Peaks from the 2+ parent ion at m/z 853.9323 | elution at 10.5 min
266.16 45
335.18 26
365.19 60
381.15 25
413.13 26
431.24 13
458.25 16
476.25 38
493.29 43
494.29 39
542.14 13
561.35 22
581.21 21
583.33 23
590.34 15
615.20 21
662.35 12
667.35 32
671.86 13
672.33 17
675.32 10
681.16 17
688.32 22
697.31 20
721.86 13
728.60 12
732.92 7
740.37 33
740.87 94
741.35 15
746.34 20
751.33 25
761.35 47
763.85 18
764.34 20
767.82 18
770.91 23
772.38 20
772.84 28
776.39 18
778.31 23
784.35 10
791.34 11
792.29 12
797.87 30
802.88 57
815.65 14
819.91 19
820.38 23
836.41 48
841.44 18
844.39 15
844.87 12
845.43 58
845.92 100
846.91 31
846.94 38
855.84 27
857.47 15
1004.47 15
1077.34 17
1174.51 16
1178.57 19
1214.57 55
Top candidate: INHKPNELSGGEQQR
ID confidence: highly likely, 90%
Formula: C70H115N25O25; Precursor error: +0.3 ppm; Bond coverage: 6 of 14; Source protein: ABC transporter-like protein (NU08_3608, A0A444VUD7); Residues: 206-220; Order not shown by the fragments: I1-N2, N6-L8, S9-E12, Q13-R15
Peaks accounted for: 431.24 -> y3+, 761.35 -> y7+, 1214.57 -> y11+, 740.37 -> y13++, 365.19 -> b3+, 493.29 -> b4+, 590.34 -> b5+, 476.25 -> b4-NH3+, 845.43 -> precursor-NH3++

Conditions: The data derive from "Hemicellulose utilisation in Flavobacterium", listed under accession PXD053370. Source organism: Flavobacterium sp. F52. Sample details: strain: DSM2064 (UW101); material: whole cells; medium: minimal A medium with xyloglucan. The enzyme used for digestion was trypsin. Which instrument? Orbitrap Fusion.